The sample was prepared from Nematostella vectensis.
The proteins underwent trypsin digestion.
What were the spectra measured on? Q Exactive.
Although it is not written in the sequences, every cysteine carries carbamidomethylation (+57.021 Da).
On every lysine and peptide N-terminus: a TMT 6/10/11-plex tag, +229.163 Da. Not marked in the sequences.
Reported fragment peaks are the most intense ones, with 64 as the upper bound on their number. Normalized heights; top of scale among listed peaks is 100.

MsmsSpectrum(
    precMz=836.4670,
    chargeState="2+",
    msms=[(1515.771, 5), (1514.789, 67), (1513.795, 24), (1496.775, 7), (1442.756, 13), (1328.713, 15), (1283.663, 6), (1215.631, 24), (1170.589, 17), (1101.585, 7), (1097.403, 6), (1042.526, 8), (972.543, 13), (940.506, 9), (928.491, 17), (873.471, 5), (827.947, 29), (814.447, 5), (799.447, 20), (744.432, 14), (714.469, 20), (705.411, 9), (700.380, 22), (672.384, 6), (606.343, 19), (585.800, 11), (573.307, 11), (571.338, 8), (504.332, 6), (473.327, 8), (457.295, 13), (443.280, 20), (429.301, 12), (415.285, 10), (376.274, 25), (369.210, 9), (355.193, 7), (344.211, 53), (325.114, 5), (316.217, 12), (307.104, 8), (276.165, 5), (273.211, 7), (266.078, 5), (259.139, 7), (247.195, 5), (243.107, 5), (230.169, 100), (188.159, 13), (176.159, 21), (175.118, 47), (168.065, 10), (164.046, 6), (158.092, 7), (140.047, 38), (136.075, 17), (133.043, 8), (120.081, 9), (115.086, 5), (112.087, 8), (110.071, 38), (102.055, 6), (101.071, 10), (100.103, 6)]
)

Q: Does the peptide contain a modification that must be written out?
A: None to report.

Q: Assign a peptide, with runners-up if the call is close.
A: NINEVENQILTR [99%]

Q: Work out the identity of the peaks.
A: 101.07 immonium Q, 102.06 immonium E, 112.09 immonium R-NH3, 158.09 y1-NH3, 175.12 y1, 230.17 intact tag, 259.14 y2-NH3, 276.17 y2, 316.22 a1, 344.21 b1, 429.30 a2, 457.30 b2, 571.34 b3, 672.38 a4, 700.38 b4, 744.43 y6, 799.45 b5, 827.95 p-NH3++, 873.47 y7, 928.49 b6, 972.54 y8, 1042.53 b7, 1101.59 y9, 1170.59 b8, 1215.63 y10, 1283.66 b9, 1328.71 y11

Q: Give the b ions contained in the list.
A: b1, b2, b3, b4, b5, b6, b7, b8 and b9.